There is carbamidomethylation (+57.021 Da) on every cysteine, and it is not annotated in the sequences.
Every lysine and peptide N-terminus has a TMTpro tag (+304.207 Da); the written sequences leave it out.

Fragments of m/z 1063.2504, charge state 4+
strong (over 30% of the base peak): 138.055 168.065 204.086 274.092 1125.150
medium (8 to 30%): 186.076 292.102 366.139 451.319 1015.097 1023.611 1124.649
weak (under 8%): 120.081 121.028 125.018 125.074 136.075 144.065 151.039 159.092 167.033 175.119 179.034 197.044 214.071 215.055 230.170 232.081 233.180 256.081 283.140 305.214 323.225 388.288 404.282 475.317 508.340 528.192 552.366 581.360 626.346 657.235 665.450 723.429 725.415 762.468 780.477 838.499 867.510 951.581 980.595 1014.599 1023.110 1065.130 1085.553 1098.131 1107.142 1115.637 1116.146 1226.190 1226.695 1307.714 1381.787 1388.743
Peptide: IYSGILN[+2204.7724]LSDITK
P(correct): 90%
PTMs: an N-glycan of composition HexNAc4Hex5NeuAc2 on N7 | Elemental formula: C165[13C]14H295N23[15N]4O88 | Calculated monoisotopic mass: 4248.9790 Da | Bonds covered: 10 of 12 | Taxon: Homo sapiens | Neutral mass: 4248.972 Da | Residues whose order the peaks leave open: I1-Y2, S3-G4
Labelled peaks:
* 136.075 = imm Y
* 138.055 = HexNAc fragment
* 144.065 = HexNAc fragment
* 168.065 = HexNAc-2H2O
* 186.076 = HexNAc-H2O
* 204.086 = HexNAc
* 274.092 = NeuAc-H2O
* 292.102 = NeuAc
* 305.214 = intact tag
* 366.139 = HexHexNAc
* 451.319 = y1
* 528.192 = Hex2HexNAc
* 552.366 = y2
* 581.360 = b2
* 657.235 = HexHexNAcNeuAc
* 665.450 = y3
* 725.415 = b4
* 762.468 = y4-18
* 780.477 = y4
* 838.499 = b5
* 867.510 = y5
* 951.581 = b6
* 980.595 = y6
* 1023.110 = Y0(2+)
* 1023.611 = Y0(2+) isotope
* 1124.649 = Y1(2+)
* 1125.150 = Y1(2+) isotope
* 1226.190 = Y2(2+)
* 1226.695 = Y2(2+) isotope

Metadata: Taxonomy: Homo sapiens. Enzyme used for proteolysis: trypsin. Fragmentation: HCD; instrument: Orbitrap Exploris 480.